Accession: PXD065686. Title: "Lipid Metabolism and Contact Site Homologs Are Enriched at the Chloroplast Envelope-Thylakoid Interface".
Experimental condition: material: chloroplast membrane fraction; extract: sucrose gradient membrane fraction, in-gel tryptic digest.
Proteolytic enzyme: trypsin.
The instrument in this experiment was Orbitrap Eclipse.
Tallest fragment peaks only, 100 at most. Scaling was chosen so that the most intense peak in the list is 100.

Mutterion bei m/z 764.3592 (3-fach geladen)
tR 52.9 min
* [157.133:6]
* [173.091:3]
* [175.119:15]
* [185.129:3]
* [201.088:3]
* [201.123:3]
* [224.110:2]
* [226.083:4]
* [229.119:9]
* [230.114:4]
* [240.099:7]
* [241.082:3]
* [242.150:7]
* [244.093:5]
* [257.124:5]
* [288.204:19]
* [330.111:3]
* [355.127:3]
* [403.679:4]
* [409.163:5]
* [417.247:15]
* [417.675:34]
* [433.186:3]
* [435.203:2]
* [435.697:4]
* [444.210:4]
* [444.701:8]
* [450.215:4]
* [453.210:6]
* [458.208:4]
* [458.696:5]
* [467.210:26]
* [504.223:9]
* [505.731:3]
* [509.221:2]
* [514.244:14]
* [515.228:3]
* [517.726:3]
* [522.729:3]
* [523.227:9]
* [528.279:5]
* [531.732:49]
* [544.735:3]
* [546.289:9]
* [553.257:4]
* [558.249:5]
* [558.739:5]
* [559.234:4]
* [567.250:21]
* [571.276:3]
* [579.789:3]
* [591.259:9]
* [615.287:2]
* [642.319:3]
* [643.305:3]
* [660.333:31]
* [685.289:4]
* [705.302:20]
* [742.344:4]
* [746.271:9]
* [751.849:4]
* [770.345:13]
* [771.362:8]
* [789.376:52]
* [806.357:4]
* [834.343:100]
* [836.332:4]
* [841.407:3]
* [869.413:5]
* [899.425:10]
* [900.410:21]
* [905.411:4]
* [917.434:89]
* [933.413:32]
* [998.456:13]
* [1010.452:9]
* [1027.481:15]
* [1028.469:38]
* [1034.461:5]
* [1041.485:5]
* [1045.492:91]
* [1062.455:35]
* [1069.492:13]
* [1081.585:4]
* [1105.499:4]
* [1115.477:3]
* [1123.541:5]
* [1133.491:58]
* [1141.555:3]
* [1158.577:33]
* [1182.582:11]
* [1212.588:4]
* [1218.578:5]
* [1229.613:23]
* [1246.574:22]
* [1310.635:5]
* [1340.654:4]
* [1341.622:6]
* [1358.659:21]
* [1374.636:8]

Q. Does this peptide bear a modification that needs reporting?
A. Yes, the peptide is modified: oxidation on M2.

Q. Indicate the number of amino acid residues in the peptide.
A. Its length is 19 residues.

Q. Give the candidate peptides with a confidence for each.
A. RM[Oxidation]EASNEVEALQQENEELR
Conf.: 0.99
Runners-up: -

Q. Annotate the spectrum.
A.
  175.12 y1 +R
  288.20 y2 +L
  417.25 y3 +E
  546.29 y4 +E
  660.33 y5 +N
  789.38 y6 +E
  917.43 y7 +Q
  1045.49 y8 +Q
  1158.58 y9 +L
  579.79 y9++
  1229.61 y10 +A
  1358.66 y11 +E
  433.19 b3 +RM[Oxidation]E
  504.22 b4 +A
  591.26 b5 +S
  705.30 b6 +N
  834.34 b7 +E
  417.68 b7++
  933.41 b8 +V
  467.21 b8++
  1062.46 b9 +E
  531.73 b9++
  1133.49 b10 +A
  567.25 b10++
  1246.57 b11 +L
  1374.64 b12 +Q
  751.85 b13++ +Q
  528.28 y4-H2O
  642.32 y5-H2O
  643.31 y5-NH3
  771.36 y6-H2O
  899.43 y7-H2O
  900.41 y7-NH3
  450.22 y7-H2O++
  1027.48 y8-H2O
  1028.47 y8-NH3
  514.24 y8-H2O++
  1141.56 y9-NH3
  571.28 y9-NH3++
  1212.59 y10-NH3
  1340.65 y11-H2O
  1341.62 y11-NH3
  770.35 b7-CH4SO
  409.16 b7-NH3++
  869.41 b8-CH4SO
  458.21 b8-H2O++
  458.70 b8-NH3++
  998.46 b9-CH4SO
  522.73 b9-H2O++
  1069.49 b10-CH4SO
  1115.48 b10-H2O
  558.25 b10-H2O++
  558.74 b10-NH3++
  1182.58 b11-CH4SO
  1310.64 b12-CH4SO
  905.41 a8
  1034.46 a9
  1105.50 a10
  1218.58 a11
  157.13 AL-CO internal
  173.09 EA-CO internal
  185.13 AL internal
  201.09 EA internal
  201.12 EV-CO internal
  226.08 NE-H2O internal
  229.12 EV internal
  242.15 LQ internal
  244.09 NE internal
  257.12 QQ internal

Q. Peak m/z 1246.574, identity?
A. The peak at m/z 1246.574 is the ion b11, which here means the first 11 residues (RMEASNEVEAL), charge 1+.